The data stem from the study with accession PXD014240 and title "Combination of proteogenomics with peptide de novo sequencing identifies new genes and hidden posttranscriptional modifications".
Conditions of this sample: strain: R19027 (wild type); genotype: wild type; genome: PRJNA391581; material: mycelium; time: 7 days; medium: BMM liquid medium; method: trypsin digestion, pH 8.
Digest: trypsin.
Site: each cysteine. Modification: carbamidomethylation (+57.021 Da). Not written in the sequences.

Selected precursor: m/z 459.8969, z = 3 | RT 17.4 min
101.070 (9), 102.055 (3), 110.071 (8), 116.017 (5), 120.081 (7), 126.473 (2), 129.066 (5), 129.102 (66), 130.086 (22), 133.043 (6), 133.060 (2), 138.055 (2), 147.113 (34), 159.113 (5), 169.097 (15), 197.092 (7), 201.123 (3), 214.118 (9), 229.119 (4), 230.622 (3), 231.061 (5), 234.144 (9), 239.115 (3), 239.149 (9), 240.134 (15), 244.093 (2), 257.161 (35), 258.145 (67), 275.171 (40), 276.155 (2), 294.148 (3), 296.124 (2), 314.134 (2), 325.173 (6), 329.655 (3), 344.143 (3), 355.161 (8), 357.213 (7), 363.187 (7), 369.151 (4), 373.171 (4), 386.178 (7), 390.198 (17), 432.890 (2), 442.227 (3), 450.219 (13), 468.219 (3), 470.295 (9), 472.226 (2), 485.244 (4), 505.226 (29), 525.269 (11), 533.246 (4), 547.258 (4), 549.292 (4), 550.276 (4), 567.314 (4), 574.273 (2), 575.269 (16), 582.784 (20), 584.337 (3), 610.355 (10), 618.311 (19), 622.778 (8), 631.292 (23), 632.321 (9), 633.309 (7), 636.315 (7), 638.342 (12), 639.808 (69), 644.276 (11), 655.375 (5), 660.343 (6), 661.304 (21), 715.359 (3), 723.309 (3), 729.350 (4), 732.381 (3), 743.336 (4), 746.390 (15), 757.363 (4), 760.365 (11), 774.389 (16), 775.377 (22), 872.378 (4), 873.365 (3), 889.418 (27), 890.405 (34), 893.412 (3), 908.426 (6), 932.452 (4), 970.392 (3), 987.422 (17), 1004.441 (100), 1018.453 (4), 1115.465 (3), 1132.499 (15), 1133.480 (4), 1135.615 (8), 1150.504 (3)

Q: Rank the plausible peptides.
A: VNDRFQIDDQK
Probability: 99%
Other possibilities: n/a

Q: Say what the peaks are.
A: y1 147.113, y2 275.171, y3 390.198, y4 505.226, y5 618.311, y8^2+ 525.269, y9^2+ 582.784, y10^2+ 639.808, b2 214.118, b4 485.244, b5 632.321, b6 760.365, y1-18 129.102, y1-17 130.086, y2-18 257.161, y2-17 258.145, y3-17 373.171, y6-17 729.350, y9-17^2+ 574.273, y10-17^2+ 631.292, b2-17 197.092, b4-17 468.219, b6-17 743.336, a6 732.381, internal-IDD 344.143, internal-NDR 386.178, internal-NDRF 533.246, internal-DRFQ 547.258, imm. Q 101.070, imm. F 120.081